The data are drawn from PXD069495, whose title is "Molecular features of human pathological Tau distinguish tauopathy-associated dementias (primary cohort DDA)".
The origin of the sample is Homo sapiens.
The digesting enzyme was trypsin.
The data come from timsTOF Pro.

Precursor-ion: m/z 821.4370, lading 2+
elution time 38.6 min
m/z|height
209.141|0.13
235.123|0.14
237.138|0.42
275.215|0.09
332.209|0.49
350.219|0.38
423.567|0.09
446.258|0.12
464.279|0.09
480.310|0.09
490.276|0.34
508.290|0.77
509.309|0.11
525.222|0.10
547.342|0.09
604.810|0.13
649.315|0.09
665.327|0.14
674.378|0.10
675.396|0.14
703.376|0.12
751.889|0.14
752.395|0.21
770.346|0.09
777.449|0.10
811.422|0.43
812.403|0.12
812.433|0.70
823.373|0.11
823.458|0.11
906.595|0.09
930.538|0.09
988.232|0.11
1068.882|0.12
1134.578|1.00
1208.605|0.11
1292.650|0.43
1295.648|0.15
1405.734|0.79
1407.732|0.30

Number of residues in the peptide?
Peptide length = 15 residues.

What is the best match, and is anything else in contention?
HVIGTPC(+71.04)STQISSLK
Probability: 99%

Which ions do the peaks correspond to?
1134.578 y10+; 1405.734 y13+; 508.290 b5+; 812.433 precursor-H2O++; 332.209 b3-H2O+; 1292.650 y12+; 237.138 b2+; 350.219 b3+; 490.276 b5-H2O+; 1295.648 b12+; 675.396 y6+; 209.141 a2+; 604.810 b11++; 703.376 y13++; 1208.605 b11+; 547.342 y5+

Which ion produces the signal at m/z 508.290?
The peak at m/z 508.290 belongs to b5+, i.e. the first 5 residues (HVIGT), charge 1+.

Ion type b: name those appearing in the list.
b2, b3, b5, b11 and b12.